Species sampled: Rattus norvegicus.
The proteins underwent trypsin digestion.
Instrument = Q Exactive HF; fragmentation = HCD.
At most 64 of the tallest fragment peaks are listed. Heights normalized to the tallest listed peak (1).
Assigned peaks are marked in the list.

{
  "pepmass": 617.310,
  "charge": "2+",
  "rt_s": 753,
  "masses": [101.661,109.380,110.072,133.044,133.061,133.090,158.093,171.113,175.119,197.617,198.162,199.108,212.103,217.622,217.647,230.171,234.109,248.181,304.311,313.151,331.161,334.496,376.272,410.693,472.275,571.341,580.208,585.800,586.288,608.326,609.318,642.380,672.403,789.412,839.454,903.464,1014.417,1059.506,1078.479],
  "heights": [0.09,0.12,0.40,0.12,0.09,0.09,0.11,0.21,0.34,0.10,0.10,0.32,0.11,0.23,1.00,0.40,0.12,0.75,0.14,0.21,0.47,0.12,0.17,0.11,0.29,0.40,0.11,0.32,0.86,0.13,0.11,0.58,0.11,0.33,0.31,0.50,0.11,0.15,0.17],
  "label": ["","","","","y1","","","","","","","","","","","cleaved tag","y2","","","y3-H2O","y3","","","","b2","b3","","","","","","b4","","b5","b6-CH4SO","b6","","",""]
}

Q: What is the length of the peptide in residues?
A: It contains 9 residues.

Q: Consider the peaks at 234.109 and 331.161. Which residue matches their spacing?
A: Gap of 97.052 observed, consistent with residue mass 97.053 for proline (P).

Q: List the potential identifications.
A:
1) [TMT6plex]-NQVAM[Oxidation]NPTN | 0.99

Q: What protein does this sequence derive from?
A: Heat shock cognate 71 kDa protein (Hspa8, P63018), residues 57 to 65; it is shared, with other genes numbering 6.

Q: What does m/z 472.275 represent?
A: mz=472.275; ion=b2; description=the first 2 residues (NQ), charge 1+

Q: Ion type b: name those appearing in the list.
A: b2, b3, b4, b5 and b6.